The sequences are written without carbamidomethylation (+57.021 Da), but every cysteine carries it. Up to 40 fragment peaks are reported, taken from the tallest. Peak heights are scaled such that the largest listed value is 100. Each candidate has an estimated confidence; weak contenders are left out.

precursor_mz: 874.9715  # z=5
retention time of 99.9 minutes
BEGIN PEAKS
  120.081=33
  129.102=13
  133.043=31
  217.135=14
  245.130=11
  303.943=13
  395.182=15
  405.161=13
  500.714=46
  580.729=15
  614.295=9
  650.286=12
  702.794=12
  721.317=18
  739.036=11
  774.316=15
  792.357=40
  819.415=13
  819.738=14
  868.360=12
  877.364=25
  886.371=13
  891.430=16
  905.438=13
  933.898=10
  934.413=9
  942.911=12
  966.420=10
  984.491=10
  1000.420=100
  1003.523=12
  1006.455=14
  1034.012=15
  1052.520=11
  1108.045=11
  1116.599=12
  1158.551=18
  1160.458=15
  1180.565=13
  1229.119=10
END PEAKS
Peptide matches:
1) AWHPEHFLCSGCSTTLGGSSFFEKDGAPFCPECYFER, 0.60
Precursor neutral mass: 4369.821 Da
Ions assigned:
1000.420	y7
500.714	y7++
120.081	imm. F
133.043	imm. C(cam)
877.364	b15-H2O++
395.182	b3
1160.458	y8
580.729	y8++
217.135	int PF-CO
405.161	int PFC
886.371	b15++
702.794	y10++
942.911	b16++
245.130	int PF
614.295	y4

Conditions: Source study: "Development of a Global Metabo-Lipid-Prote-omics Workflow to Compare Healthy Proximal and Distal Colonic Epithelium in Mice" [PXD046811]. The sample derives from Mus musculus. Experimental condition: genotype: wild type; health: healthy. The peptides result from digestion with trypsin. Fragment spectra were generated by HCD and measured on Q Exactive HF-X.